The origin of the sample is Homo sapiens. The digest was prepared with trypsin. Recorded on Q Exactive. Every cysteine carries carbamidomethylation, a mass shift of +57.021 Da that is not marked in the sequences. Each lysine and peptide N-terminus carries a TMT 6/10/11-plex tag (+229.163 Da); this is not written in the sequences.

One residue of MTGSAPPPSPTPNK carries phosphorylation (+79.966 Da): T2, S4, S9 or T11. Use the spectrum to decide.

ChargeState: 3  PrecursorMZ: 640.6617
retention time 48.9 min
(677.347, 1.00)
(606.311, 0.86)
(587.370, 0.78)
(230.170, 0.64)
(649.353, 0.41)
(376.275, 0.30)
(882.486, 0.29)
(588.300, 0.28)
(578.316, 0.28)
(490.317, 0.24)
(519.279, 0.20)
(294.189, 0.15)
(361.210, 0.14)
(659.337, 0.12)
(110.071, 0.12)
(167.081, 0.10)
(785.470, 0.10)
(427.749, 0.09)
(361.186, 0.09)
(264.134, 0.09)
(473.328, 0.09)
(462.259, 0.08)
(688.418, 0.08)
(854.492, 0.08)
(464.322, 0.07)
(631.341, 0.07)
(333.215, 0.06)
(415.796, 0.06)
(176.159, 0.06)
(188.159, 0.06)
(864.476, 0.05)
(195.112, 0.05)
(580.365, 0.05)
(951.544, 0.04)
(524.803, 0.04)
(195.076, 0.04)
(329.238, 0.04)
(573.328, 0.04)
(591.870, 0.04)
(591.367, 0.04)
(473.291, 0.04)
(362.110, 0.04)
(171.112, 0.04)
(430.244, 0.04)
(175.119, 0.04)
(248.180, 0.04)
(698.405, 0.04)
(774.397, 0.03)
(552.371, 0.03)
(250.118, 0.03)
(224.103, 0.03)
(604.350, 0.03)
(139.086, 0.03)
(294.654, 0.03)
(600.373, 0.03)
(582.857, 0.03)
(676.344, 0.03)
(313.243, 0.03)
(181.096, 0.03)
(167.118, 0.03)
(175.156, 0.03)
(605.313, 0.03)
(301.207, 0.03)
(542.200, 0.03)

For y4+ at 688.418 and y5+ at 785.470, S9 gives a match and placement on T11 gives none. The observation of b4+ at 606.311, b5+ at 677.347 and b6+ at 774.397 is consistent with S9 and inconsistent with S4. b3+ at 519.279, b4+ at 606.311 and b5+ at 677.347: consistent with S9, not with T2. Localized to S9: MTGSAPPPS(+79.97)PTPNK.

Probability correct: 99%
Peak labels: 167.118 int PP-CO, 195.112 int PP, 230.170 intact tag, 294.189 y3++, 333.215 a1+, 361.210 b1+, 362.110 int PPS(+79.97), 376.275 y1+, 427.749 y6-H3PO4++, 462.259 b2+, 473.291 y2-NH3+, 490.317 y2+, 519.279 b3+, 524.803 y8-H3PO4++, 573.328 y9-H3PO4++, 578.316 a4+, 587.370 y3+, 588.300 b4-H2O+, 606.311 b4+, 649.353 a5+, 659.337 b5-H2O+, 677.347 b5+, 688.418 y4+, 774.397 b6+, 785.470 y5+, 854.492 y6-H3PO4+, 951.544 y7-H3PO4+